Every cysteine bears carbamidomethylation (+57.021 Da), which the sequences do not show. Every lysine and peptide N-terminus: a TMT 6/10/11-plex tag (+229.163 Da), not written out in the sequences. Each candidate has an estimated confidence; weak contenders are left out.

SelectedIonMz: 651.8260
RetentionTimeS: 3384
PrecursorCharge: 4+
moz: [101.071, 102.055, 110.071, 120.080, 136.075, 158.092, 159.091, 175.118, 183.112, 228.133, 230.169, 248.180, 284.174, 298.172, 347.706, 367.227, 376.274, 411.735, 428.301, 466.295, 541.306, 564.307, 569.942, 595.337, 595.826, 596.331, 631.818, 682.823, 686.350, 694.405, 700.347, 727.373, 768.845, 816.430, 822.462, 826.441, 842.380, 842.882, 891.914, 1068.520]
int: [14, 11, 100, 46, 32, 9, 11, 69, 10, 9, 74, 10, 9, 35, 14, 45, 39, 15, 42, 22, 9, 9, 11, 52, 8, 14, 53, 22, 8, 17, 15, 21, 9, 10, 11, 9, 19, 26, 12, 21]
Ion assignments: 175.118 -> y1, 564.307 -> y4, 727.373 -> y5, 826.441 -> y6, 768.845 -> y13²⁺, 842.380 -> y14²⁺, 891.914 -> y15²⁺, 367.227 -> b1, 466.295 -> b2, 595.337 -> b3, 298.172 -> b3²⁺, 694.405 -> b4, 347.706 -> b4²⁺, 822.462 -> b5, 411.735 -> b5²⁺, 631.818 -> b9²⁺, 700.347 -> b10²⁺, 569.942 -> b13³⁺, 158.092 -> y1-NH3, 1068.520 -> b17-H2O²⁺, 228.133 -> int(VQ), 101.071 -> imm. Q, 102.055 -> imm. E, 110.071 -> imm. H, 120.080 -> imm. F, 136.075 -> imm. Y, 230.169 -> tag ion, 842.882 -> y14²⁺ iso1
Peptide matches: {"HVEVQVFGDHHGNAVYLFER, carrying a sodium ion in place of a proton (+21.982 Da) at an undetermined site": "90%"}

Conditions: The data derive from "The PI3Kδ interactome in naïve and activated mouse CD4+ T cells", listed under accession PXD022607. The sample was taken from Mus musculus. Conditions of this sample: material: CD4+ T cell blasts; extract: streptavidin affinity purification; mixed: p110δ-AviTag vs control pull-down, unstimulated vs TCR-stimulated. Protease: trypsin. Fragmentation: HCD; instrument: Q Exactive Plus.